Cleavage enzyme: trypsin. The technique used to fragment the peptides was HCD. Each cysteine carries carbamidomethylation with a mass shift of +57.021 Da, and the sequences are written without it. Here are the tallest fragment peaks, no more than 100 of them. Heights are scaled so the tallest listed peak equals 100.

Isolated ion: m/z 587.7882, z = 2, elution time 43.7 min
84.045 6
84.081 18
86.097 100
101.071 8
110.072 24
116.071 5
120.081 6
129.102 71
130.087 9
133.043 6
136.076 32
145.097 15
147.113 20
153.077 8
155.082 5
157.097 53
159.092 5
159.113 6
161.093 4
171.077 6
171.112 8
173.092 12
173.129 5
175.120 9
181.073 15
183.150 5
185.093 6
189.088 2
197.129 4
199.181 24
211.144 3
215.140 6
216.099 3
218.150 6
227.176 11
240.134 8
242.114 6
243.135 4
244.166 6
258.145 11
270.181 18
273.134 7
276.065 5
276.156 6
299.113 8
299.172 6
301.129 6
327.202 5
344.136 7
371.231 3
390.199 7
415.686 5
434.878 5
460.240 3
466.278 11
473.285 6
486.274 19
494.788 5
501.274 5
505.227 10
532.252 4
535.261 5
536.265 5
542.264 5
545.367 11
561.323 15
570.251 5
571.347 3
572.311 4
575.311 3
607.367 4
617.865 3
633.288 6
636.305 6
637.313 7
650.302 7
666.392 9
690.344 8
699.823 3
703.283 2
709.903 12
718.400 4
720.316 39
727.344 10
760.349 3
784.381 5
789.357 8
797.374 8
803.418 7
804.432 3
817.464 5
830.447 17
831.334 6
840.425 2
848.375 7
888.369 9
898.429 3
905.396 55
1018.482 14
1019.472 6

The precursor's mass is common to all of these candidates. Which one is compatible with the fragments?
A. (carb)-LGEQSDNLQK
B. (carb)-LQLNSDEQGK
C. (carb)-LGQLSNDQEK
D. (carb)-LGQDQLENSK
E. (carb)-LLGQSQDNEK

Result: E, (carb)-LLGQSQDNEK. Per candidate, the matched b and y ions number 3 for A, 3 for B, 6 for C, 3 for D and 12 for E.

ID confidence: 0.99
Peaks accounted for: 84.045 is immonium E-H2O, 84.081 is immonium K-NH3, 86.097 is immonium L/I, 101.071 is immonium Q, 129.102 is a1, 130.087 is y1-NH3, 147.113 is y1, 157.097 is b1, 171.112 is internal LG, 216.099 is internal QS, 258.145 is y2-H2O, 270.181 is b2, 276.156 is y2, 299.172 is internal LGQ, 327.202 is b3, 390.199 is y3, 415.686 is y7-H2O^2, 505.227 is y4, 633.288 is y5, 703.283 is y6-NH3, 720.316 is y6, 848.375 is y7, 888.369 is y8-NH3, 905.396 is y8, 1018.482 is y9